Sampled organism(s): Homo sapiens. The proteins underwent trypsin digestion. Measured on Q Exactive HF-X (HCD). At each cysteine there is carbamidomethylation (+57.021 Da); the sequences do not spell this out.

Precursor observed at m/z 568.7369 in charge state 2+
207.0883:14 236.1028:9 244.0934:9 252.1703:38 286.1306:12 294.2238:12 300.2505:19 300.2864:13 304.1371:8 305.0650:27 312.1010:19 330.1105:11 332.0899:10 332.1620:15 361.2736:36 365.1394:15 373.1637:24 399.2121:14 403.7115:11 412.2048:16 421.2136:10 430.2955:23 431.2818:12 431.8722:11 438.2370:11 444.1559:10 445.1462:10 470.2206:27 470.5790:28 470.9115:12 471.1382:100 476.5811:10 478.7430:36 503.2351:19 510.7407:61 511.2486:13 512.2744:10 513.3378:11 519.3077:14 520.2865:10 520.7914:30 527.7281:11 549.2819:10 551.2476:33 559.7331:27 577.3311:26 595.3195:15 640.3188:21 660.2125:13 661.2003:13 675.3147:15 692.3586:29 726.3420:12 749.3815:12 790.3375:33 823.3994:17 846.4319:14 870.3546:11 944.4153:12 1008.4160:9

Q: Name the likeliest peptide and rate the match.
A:
1) QSMDM(ox)S(ph)PIK(+4) 0.99

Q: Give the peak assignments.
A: 361.2736 -> y3; 790.3375 -> y6; 692.3586 -> y6-H3PO4; 559.7331 -> precursor-H2O++; 577.3311 -> y5-H3PO4; 430.2955 -> y4-H3PO4; 823.3994 -> y7-H3PO4; 412.2048 -> y7-H3PO4++; 675.3147 -> y5; 511.2486 -> y4-NH3; 726.3420 -> y6-CH4SO; 944.4153 -> y8-CH4SO; 330.1105 -> b3-NH3; 445.1462 -> b4-NH3; 444.1559 -> b4-H2O; 1008.4160 -> y8

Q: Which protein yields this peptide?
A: ATP-dependent RNA helicase DHX8 (DHX8, Q14562), residues 455 to 463.

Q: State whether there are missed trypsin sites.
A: There are none.

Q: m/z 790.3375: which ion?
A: The peak at m/z 790.3375 comes from y6, that is, the last 6 residues (DMSPIK), charge 1+.